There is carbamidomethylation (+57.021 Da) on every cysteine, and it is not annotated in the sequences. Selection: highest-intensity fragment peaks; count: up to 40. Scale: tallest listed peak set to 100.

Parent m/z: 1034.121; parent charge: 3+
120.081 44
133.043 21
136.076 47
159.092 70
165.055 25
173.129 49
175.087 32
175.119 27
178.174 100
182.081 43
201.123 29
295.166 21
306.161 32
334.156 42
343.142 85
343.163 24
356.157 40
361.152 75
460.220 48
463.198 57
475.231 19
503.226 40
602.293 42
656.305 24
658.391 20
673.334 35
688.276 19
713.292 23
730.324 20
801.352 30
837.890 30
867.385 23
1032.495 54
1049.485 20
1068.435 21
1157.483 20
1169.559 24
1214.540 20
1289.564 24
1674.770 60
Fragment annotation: b3-H2O at 343.142; b3 at 361.152; Imm-W at 159.092; b4 at 460.220; Imm-Y at 136.076; Imm-F at 120.081; y1 at 182.081; int PSGNFV at 602.293; int PSGNF at 503.226; int PSGN at 356.157; int LDN at 343.163; Imm-C(cam) at 133.043; y2 at 295.166; b9-H2O at 1068.435; b10 at 1157.483
ID: SSWVMTCAYAPSGNFVACGGLDNICSIY, 60%; or anything else, 40%

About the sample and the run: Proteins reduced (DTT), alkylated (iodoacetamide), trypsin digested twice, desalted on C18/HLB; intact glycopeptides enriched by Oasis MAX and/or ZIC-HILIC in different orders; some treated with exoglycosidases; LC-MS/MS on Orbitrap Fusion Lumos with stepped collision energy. Sample conditions: organism: Mus musculus; material: brain; treatment: untreated; extract: MAX glycopeptide enrichment. Proteolytic enzyme: trypsin. Instrument: Orbitrap Fusion Lumos; fragmentation: HCD.